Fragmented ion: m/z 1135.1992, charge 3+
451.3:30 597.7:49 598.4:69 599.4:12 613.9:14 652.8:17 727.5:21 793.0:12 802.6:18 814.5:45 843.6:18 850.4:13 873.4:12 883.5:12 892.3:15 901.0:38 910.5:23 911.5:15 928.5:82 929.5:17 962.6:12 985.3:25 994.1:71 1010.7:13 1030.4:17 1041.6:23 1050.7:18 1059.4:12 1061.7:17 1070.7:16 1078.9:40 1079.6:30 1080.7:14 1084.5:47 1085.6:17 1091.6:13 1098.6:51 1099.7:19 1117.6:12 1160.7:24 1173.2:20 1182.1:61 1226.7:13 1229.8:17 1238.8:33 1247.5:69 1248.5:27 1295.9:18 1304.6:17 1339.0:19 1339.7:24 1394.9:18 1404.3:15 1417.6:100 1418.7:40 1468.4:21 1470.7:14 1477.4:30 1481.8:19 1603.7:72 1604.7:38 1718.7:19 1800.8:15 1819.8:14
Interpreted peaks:
y1+	451.3
y2+	598.4
y3+	727.5
y4+	814.5
y5+	928.5
y6+	1041.6
y7+	1098.6
y8+	1226.7
y8++	613.9
y10+	1470.7
y11++	793.0
y12++	843.6
y13+	1800.8
y13++	901.0
y14++	994.1
y15++	1050.7
y16++	1078.9
y17++	1160.7
b4+	850.4
b6+	1084.5
b7+	1247.5
b8+	1304.6
b8++	652.8
b9+	1417.6
b10+	1603.7
b10++	802.6
b11+	1718.7
b12+	1819.8
b17++	1182.1
b18++	1238.8
b19++	1295.9
b20++	1339.0
b22++	1477.4
b17-H2O++	1173.2
b18-H2O++	1229.8
b22-H2O++	1468.4
b12++ or y5-H2O+	910.5
y2+ isotope	599.4
y5+ isotope	929.5
b6+ isotope	1085.6
y7+ isotope	1099.7
b7+ isotope	1248.5
b9+ isotope	1418.7
b10+ isotope	1604.7
Top hit: (+304.21)-WDEDSFYGLWDTNDEQGLNSEFK(+304.21) [99%]
Molecular formula: C141[13C]14H217N31[15N]4O51
Monoisotopic mass: 3402.5814 Da
Precursor error: -1.6 ppm
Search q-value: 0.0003
Protein match: YLP motif-containing protein 1 (YLPM1, P49750)
Protein positions: 1574-1596
Species: Homo sapiens
Neutral mass: 3402.576 Da

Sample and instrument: Species sampled: Homo sapiens. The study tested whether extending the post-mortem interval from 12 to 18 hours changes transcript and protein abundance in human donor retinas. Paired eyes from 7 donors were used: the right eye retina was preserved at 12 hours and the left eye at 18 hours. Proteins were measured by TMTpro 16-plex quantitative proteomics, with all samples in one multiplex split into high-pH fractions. The sample: material: retina (macular punch inferior to fovea); mixed in multiplex: post-mortem interval 12 h and 18 h, 7 donors; fraction: high pH fraction 26% acetonitrile. The digesting enzyme was trypsin. Spectra were acquired by CID fragmentation; the instrument was Orbitrap Eclipse. The fragment scans are low resolution (about ±0.5 m/z).